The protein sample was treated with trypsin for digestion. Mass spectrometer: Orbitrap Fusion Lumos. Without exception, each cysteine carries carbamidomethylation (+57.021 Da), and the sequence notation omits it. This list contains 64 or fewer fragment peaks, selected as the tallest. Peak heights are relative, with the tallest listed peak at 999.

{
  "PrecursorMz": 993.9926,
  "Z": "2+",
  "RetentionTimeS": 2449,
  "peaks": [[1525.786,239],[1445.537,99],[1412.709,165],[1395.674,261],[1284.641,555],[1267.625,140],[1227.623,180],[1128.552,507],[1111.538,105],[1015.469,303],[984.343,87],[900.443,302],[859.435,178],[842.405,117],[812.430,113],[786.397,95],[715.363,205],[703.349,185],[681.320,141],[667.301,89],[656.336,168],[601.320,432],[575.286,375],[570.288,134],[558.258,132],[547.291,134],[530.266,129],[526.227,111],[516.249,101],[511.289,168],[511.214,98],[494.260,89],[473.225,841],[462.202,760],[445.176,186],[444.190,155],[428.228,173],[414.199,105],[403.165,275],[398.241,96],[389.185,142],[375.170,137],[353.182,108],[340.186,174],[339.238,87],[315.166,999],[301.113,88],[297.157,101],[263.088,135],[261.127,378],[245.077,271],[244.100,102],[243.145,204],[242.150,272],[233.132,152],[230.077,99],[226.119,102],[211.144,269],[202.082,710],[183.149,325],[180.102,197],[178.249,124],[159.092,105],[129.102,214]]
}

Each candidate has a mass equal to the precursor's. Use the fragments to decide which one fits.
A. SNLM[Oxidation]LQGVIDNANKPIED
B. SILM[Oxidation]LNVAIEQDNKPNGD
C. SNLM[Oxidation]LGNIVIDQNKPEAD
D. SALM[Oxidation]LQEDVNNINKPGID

Best fit: A

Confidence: high
Ions assigned: y2 (263.088), y4 (473.225), y5 (601.320), y6 (715.363), y7 (786.397), y8 (900.443), y9 (1015.469), y10 (1128.552), y11 (1227.623), y12 (1284.641), y13 (1412.709), y14 (1525.786), b2 (202.082), b3 (315.166), b4 (462.202), b5 (575.286), b6 (703.349), b8 (859.435), y2-18 (245.077), y12-17 (1267.625), y13-17 (1395.674), b3-18 (297.157), b4-18 (444.190), b4-17 (445.176), b5-64 (511.289), b5-17 (558.258), b8-17 (842.405), a5 (547.291), int PI-28 (183.149), int PI (211.144), int DN (230.077), int LM[Oxidation]-28 (233.132), int LQ (242.150), int NK (243.145), int LM[Oxidation] (261.127), int DNA (301.113), int KPI (339.238), int PIE (340.186), int NLM[Oxidation] (375.170), int M[Oxidation]LQ (389.185), int LQGV (398.241), int IDNA (414.199), int NANK (428.228)